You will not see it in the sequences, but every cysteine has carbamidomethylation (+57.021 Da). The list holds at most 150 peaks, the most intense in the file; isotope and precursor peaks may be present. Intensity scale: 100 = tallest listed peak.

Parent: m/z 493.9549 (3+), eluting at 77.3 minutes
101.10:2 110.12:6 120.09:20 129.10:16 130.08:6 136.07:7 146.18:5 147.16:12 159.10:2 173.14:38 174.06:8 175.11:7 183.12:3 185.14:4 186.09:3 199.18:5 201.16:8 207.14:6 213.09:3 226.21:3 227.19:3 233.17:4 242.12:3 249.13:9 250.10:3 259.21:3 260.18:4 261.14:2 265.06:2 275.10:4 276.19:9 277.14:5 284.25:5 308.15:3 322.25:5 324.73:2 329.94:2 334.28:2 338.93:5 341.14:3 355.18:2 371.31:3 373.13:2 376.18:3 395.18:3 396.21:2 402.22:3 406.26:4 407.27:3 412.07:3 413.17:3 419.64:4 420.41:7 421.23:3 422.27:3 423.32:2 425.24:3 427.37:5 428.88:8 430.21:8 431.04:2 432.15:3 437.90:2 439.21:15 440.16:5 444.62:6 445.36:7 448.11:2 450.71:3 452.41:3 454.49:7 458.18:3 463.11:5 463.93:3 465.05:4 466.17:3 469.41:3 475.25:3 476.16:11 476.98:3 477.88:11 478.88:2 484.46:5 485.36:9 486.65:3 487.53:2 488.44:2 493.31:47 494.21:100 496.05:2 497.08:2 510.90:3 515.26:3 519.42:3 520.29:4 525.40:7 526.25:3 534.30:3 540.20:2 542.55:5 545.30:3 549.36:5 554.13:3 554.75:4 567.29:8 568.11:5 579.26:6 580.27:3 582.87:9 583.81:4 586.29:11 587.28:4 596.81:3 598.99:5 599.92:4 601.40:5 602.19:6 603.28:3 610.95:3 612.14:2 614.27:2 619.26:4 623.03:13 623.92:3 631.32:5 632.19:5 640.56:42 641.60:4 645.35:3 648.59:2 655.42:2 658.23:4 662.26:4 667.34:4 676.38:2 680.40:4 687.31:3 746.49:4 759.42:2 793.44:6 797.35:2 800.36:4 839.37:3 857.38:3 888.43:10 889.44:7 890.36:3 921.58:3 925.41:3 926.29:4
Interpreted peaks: y1 +K (147.16), y2 +L (260.18), y4 +GI (430.21), y5 +H (567.29), y6 +L (680.40), y7 +L (793.44), y8 +Q (921.58), y9²⁺ +K (525.40), y10²⁺ +D (582.87), y11²⁺ +D (640.56), b2 +SI (201.16), b6 (687.31), b7 +L (800.36), b12²⁺ (667.34), y1-H2O (129.10), y5-H2O (549.36), a2 (173.14), imm H (110.12)
Peptide: SIDDKQLLHGILK
Chance of being right: 0.99
PTMs: none; Theoretical neutral mass: 1478.8457 Da; Mass error: -1.9 ppm; Matched intensity: 21%; Bond coverage: 10 of 12; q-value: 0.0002; Source protein: E3 ubiquitin-protein ligase listerin (Ltn1, Q6A009); Protein positions: 1178-1190; Protein's organism: Mus musculus; Neutral mass: 1478.843 Da

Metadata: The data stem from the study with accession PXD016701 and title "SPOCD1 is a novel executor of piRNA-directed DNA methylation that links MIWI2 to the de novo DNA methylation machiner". Species of origin: Mus musculus. Sample details: material: foetal testis; time: embryonic day 16.5; genotype: wild type; treatment: benzonase; extract: anti-HA immunoprecipitation. Proteolysis: trypsin. Recorded with HCD fragmentation (instrument: Orbitrap Fusion Lumos). The fragment scans are low resolution (about ±0.5 m/z).